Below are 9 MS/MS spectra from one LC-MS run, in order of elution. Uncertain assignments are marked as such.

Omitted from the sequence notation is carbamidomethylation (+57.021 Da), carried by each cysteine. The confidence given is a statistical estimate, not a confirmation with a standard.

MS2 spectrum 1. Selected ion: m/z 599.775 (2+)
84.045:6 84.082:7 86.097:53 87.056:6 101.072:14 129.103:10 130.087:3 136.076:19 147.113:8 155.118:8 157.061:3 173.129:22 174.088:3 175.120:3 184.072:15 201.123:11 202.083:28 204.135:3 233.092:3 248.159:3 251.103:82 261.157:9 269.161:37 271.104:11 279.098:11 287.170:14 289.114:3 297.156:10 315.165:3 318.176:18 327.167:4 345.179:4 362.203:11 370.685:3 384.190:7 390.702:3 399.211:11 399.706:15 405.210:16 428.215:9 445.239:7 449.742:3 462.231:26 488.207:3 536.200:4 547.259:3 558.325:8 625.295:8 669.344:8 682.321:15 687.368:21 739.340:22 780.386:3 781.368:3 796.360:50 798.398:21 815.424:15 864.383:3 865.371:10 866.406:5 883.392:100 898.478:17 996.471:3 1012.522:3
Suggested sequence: no reliable match

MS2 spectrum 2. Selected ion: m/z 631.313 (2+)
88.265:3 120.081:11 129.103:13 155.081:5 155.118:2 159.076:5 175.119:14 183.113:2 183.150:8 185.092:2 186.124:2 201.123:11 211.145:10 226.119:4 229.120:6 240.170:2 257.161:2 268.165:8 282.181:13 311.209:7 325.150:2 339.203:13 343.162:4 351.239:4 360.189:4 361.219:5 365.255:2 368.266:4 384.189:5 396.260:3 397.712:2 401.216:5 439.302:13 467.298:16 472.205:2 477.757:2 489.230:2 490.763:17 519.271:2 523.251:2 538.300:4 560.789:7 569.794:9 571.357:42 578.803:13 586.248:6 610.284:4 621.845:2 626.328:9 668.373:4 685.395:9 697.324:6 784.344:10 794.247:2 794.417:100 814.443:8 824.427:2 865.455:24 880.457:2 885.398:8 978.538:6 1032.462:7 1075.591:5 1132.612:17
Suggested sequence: no reliable match

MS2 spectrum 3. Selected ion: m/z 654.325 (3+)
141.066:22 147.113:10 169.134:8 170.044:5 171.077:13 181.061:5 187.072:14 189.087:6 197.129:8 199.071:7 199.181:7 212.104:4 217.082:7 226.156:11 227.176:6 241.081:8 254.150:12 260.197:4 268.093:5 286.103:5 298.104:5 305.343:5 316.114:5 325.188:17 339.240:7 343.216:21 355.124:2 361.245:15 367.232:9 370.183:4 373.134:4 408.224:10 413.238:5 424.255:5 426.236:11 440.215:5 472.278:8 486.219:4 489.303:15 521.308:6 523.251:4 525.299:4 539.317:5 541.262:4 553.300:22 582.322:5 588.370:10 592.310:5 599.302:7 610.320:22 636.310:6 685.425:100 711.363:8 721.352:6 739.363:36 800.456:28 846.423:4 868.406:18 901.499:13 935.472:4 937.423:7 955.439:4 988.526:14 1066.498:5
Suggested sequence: unidentified

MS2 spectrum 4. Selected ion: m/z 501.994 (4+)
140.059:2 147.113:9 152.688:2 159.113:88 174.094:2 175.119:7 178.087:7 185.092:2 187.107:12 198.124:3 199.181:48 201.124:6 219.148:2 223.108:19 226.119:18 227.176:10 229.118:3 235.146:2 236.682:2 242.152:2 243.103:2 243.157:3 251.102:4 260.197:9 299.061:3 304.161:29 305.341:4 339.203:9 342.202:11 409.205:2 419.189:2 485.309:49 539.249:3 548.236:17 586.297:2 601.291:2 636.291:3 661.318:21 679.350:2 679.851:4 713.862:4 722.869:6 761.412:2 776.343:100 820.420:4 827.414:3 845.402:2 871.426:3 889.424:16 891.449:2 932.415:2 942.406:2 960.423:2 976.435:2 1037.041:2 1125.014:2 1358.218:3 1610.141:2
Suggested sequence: unknown

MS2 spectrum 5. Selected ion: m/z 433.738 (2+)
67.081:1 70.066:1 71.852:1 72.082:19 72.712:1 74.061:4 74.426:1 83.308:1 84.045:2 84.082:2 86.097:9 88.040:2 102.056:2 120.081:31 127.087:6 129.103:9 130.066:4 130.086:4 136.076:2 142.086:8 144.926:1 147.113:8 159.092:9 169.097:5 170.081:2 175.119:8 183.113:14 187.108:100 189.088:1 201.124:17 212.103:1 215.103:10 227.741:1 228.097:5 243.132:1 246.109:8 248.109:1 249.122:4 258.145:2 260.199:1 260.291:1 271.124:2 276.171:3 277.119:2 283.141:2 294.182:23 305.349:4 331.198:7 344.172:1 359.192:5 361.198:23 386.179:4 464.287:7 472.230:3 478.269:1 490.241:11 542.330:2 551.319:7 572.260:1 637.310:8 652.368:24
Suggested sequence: DVTSGIFK - moderate
Annotation:
67.081 1 unassigned
70.066 1 unassigned
71.852 1 unassigned
72.082 19 V immonium
72.712 1 unassigned
74.061 4 T immonium
74.426 1 unassigned
83.308 1 unassigned
84.045 2 unassigned
84.082 2 K-NH3 immonium
86.097 9 L/I immonium
88.040 2 a1
102.056 2 unassigned
120.081 31 F immonium
127.087 6 unassigned
129.103 9 y1-H2O
130.066 4 unassigned
130.086 4 y1-NH3
136.076 2 unassigned
142.086 8 unassigned
144.926 1 unassigned
147.113 8 y1
159.092 9 unassigned
169.097 5 unassigned
170.081 2 unassigned
175.119 8 unassigned
183.113 14 int(VT-H2O)
187.108 100 a2
189.088 1 int(TS)
201.124 17 int(VT)
212.103 1 unassigned
215.103 10 b2
227.741 1 unassigned
228.097 5 int(TSG-H2O)
243.132 1 unassigned
246.109 8 int(TSG)
248.109 1 unassigned
249.122 4 unassigned
258.145 2 int(SGI)
260.199 1 unassigned
260.291 1 unassigned
271.124 2 unassigned
276.171 3 y2-H2O
277.119 2 unassigned
283.141 2 unassigned
294.182 23 y2
305.349 4 unassigned
331.198 7 unassigned
344.172 1 unassigned
359.192 5 int(TSGI)
361.198 23 unassigned
386.179 4 unassigned
464.287 7 y4
472.230 3 unassigned
478.269 1 unassigned
490.241 11 unassigned
542.330 2 unassigned
551.319 7 y5
572.260 1 unassigned
637.310 8 unassigned
652.368 24 y6

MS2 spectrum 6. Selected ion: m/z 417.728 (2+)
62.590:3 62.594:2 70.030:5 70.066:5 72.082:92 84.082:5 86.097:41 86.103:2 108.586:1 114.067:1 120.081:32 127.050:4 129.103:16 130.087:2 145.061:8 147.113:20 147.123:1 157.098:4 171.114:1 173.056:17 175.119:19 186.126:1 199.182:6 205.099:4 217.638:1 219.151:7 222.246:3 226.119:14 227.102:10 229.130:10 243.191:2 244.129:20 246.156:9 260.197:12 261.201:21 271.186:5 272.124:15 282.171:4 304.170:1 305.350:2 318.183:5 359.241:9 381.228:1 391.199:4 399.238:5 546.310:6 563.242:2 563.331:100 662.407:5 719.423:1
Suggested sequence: no confident match

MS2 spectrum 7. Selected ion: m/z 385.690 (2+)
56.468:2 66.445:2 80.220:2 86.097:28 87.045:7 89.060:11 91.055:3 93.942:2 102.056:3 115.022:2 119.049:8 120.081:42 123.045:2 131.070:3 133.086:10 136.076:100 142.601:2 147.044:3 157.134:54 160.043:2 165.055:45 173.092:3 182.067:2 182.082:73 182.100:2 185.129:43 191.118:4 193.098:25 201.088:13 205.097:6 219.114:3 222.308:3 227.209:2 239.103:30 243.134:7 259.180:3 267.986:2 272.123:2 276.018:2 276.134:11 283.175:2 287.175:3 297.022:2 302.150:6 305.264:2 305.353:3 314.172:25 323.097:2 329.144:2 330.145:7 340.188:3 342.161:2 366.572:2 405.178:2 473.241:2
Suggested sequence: no confident match

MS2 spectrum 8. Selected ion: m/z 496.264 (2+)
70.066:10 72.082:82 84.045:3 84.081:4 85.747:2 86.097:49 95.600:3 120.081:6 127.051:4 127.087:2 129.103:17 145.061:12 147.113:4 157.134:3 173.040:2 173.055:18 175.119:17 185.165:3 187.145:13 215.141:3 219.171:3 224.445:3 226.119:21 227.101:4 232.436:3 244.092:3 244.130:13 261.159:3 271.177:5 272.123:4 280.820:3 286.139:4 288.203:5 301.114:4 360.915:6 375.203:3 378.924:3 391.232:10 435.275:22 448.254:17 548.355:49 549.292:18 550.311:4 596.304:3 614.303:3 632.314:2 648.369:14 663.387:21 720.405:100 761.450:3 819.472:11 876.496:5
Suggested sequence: DGRKSATTR - low
Annotation:
70.066 10 unassigned
72.082 82 unassigned
84.045 3 unassigned
84.081 4 K-NH3 immonium
85.747 2 unassigned
86.097 49 unassigned
95.600 3 unassigned
120.081 6 unassigned
127.051 4 unassigned
127.087 2 unassigned
129.103 17 unassigned
145.061 12 a2
147.113 4 unassigned
157.134 3 unassigned
173.040 2 unassigned
173.055 18 b2
175.119 17 y1
185.165 3 unassigned
187.145 13 unassigned
215.141 3 unassigned
219.171 3 unassigned
224.445 3 unassigned
226.119 21 unassigned
227.101 4 unassigned
232.436 3 unassigned
244.092 3 unassigned
244.130 13 unassigned
261.159 3 unassigned
271.177 5 unassigned
272.123 4 unassigned
280.820 3 unassigned
286.139 4 unassigned
288.203 5 unassigned
301.114 4 unassigned
360.915 6 unassigned
375.203 3 unassigned
378.924 3 unassigned
391.232 10 unassigned
435.275 22 unassigned
448.254 17 y4
548.355 49 unassigned
549.292 18 unassigned
550.311 4 unassigned
596.304 3 unassigned
614.303 3 unassigned
632.314 2 unassigned
648.369 14 unassigned
663.387 21 y6
720.405 100 unassigned
761.450 3 unassigned
819.472 11 y7
876.496 5 y8

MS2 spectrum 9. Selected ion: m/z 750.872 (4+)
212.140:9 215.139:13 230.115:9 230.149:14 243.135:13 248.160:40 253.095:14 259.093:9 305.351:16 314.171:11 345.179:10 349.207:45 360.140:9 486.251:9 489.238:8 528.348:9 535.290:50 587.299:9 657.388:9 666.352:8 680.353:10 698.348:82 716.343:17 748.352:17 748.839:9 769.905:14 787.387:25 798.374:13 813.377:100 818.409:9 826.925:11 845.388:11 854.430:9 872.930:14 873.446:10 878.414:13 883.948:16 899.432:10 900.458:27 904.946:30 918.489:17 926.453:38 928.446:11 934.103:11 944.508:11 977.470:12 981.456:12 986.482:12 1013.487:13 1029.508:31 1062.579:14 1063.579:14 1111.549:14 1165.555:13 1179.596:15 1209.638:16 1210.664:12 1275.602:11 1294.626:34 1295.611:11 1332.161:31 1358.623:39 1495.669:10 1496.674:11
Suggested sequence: no reliable match

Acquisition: The sample comes from Verticillium dahliae JR2. Sample details: strain: JR2; material: vegetative mycelium; medium: potato dextrose medium; time: 72 h growth; extract: GFP-Trap affinity pull-down eluate. Cleaved with trypsin. Precursors were fragmented using HCD; instrument: Q Exactive HF.